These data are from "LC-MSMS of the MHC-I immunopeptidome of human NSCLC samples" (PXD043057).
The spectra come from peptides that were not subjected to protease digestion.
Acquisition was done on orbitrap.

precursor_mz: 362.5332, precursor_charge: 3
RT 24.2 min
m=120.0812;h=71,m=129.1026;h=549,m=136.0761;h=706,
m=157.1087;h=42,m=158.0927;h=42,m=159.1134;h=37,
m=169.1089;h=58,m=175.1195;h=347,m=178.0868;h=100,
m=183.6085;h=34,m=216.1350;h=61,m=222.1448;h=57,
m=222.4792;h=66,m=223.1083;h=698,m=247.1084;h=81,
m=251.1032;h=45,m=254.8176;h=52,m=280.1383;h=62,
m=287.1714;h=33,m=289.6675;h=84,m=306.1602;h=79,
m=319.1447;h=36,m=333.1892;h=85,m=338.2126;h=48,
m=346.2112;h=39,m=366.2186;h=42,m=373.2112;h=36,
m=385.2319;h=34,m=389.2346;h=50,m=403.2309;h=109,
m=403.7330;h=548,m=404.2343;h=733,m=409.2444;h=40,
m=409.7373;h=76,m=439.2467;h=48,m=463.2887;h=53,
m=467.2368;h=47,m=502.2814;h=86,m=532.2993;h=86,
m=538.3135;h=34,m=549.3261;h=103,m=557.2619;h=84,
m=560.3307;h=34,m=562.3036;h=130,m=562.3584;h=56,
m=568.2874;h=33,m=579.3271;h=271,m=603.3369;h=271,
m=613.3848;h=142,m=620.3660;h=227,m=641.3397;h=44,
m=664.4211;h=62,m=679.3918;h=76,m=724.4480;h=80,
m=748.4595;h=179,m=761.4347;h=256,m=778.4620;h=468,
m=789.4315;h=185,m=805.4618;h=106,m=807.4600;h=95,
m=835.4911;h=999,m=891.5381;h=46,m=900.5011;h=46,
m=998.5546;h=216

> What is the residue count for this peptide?
Peptide length = 9 residues.

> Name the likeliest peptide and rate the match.
SYSKAFARR
Confidence: 0.99

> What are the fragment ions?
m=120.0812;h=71 imm F,m=129.1026;h=549 ?,m=136.0761;h=706 imm Y,
m=157.1087;h=42 y1-H2O,m=158.0927;h=42 y1-NH3,m=159.1134;h=37 ?,
m=169.1089;h=58 ?,m=175.1195;h=347 y1,m=178.0868;h=100 ?,
m=183.6085;h=34 ?,m=216.1350;h=61 internal-SK,m=222.1448;h=57 ?,
m=222.4792;h=66 ?,m=223.1083;h=698 a2,m=247.1084;h=81 ?,
m=251.1032;h=45 b2,m=254.8176;h=52 ?,m=280.1383;h=62 ?,
m=287.1714;h=33 internal-SKA,m=289.6675;h=84 ?,m=306.1602;h=79 ?,
m=319.1447;h=36 ?,m=333.1892;h=85 ?,m=338.2126;h=48 ?,
m=346.2112;h=39 ?,m=366.2186;h=42 y6-NH3++,m=373.2112;h=36 ?,
m=385.2319;h=34 y3-NH3,m=389.2346;h=50 ?,m=403.2309;h=109 ?,
m=403.7330;h=548 ?,m=404.2343;h=733 ?,m=409.2444;h=40 y7-H2O++,
m=409.7373;h=76 y7-NH3++,m=439.2467;h=48 ?,m=463.2887;h=53 ?,
m=467.2368;h=47 ?,m=502.2814;h=86 ?,m=532.2993;h=86 y4-NH3,
m=538.3135;h=34 ?,m=549.3261;h=103 y4,m=557.2619;h=84 ?,
m=560.3307;h=34 ?,m=562.3036;h=130 ?,m=562.3584;h=56 ?,
m=568.2874;h=33 ?,m=579.3271;h=271 ?,m=603.3369;h=271 y5-NH3,
m=613.3848;h=142 ?,m=620.3660;h=227 y5,m=641.3397;h=44 ?,
m=664.4211;h=62 ?,m=679.3918;h=76 ?,m=724.4480;h=80 ?,
m=748.4595;h=179 y6,m=761.4347;h=256 ?,m=778.4620;h=468 ?,
m=789.4315;h=185 ?,m=805.4618;h=106 ?,m=807.4600;h=95 ?,
m=835.4911;h=999 y7,m=891.5381;h=46 ?,m=900.5011;h=46 ?,
m=998.5546;h=216 y8

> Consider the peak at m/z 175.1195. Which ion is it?
m/z 175.1195 = y1; the last residue (R), charge 1+.